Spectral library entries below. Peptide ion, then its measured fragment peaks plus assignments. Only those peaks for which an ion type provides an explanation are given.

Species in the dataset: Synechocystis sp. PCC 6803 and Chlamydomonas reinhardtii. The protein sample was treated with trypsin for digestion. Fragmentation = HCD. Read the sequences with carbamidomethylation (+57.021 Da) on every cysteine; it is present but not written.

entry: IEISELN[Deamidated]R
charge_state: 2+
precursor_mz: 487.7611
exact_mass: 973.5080
peaks:
  732.386: 100  # y6
  215.139: 57  # a2
  619.304: 54  # y5
  243.134: 47  # b2
  861.428: 42  # y7
  175.118: 23  # y1
  403.230: 11  # y3
  532.273: 10  # y4
  843.419: 8  # y7-H2O
  273.120: 5  # y2-NH3
Estimated confidence: confident

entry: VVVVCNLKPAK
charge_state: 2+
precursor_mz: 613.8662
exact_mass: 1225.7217
peaks:
  171.149: 100  # a2
  199.144: 98  # b2
  1028.586: 47  # y9
  929.516: 41  # y8
  830.451: 39  # y7
  315.202: 34  # y3
  298.212: 27  # b3
  388.164: 19  # internal CNL
  514.799: 16  # y9²⁺
  670.420: 13  # y6
  374.151: 10  # internal VCN
  415.732: 10  # y7²⁺
  443.297: 10  # y4
  260.105: 9  # internal VC
  397.285: 9  # b4
  275.080: 8  # internal CN
Estimated confidence: confident

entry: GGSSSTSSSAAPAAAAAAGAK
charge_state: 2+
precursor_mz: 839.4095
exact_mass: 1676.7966
peaks:
  798.446: 100  # y10
  869.483: 51  # y11
  1027.552: 39  # y13
  1114.579: 32  # y14
  1201.617: 29  # y15
  1302.660: 21  # y16
  940.520: 18  # y12
  488.278: 16  # y6
  559.319: 14  # y7
  417.244: 13  # y5
  453.246: 12  # internal PAAAAA
Estimated confidence: probable

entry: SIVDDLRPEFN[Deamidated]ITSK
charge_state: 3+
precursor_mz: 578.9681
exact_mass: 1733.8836
peaks:
  173.128: 100  # a2
  767.891: 35  # y13²⁺
  335.192: 27  # y3
  603.329: 23  # y10²⁺
  201.123: 19  # b2
  660.843: 19  # y11²⁺
  718.356: 19  # y12²⁺
  448.276: 19  # y4
  129.102: 12  # y1-H2O
  234.144: 12  # y2
  758.889: 10  # y13-H2O²⁺
Estimated confidence: probable

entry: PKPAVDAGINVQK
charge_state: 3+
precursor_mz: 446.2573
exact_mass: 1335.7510
peaks:
  658.385: 100  # y6
  488.281: 83  # y4
  129.102: 83  # y1-H2O
  258.145: 50  # y2-NH3
  147.112: 46  # y1
  226.155: 45  # b2
  736.397: 44  # b8
  729.426: 39  # y7
  383.191: 38  # internal PAVD
  275.171: 34  # y2
  304.673: 31  # b6²⁺
  257.161: 26  # y2-H2O
  285.156: 25  # internal GIN
  268.165: 23  # internal PAV
  844.451: 22  # y8
  374.239: 21  # y3
  601.367: 18  # y5
  396.260: 16  # internal KPAV
  718.389: 16  # b8-H2O
  963.530: 15  # b10
  454.229: 14  # internal PAVDA
  482.262: 13  # b10²⁺
  342.176: 13  # internal NVQ
  356.227: 13  # y3-H2O
Estimated confidence: confident